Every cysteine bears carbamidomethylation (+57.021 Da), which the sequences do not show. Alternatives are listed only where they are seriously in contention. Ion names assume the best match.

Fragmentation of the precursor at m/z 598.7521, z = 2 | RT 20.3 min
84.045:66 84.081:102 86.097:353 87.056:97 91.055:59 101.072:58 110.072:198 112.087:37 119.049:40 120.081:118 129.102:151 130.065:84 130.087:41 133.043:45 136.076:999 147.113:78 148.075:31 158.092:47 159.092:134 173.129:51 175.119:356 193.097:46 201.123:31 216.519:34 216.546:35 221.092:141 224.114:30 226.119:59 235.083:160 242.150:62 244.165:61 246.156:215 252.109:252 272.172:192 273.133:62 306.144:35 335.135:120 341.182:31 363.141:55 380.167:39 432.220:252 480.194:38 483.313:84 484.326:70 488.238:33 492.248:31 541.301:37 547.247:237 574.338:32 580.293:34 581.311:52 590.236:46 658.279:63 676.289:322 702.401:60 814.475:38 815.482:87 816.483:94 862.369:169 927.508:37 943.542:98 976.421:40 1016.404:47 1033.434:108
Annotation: {"y1 +R": 175.119, "y2 +A": 246.156, "y4 +GE": 432.220, "y5 +D": 547.247, "y6 +E": 676.289, "y7 +W": 862.369, "y8 +N": 976.421, "y9 +G": 1033.434, "b2 +YG": 221.092, "b3 +N": 335.135, "y1-NH3": 158.092, "y6-H2O": 658.279, "y8-NH3++": 480.194, "y9-NH3": 1016.404, "a2": 193.097, "parent-NH3++": 590.236, "immonium E-H2O": 84.045, "immonium N": 87.056, "immonium R-NH3": 112.087, "immonium Y": 136.076, "immonium W": 159.092}
Best hit: YGNWEDGEAR
Confidence in the match: 99%
Modifications: none
Calculated monoisotopic mass: 1195.4894 Da
Bonds covered: 8 of 9
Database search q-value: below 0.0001
Taxon: Echinococcus multilocularis
Order not shown by the fragments: G7-E8

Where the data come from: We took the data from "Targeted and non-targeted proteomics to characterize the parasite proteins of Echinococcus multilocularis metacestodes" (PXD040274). Sample from Echinococcus multilocularis. Experimental condition: material: metacestode vesicle tissue; method: nanoLC C18, Q Exactive, data-dependent label-free. For digestion, trypsin was used. Precursor fragmentation: HCD.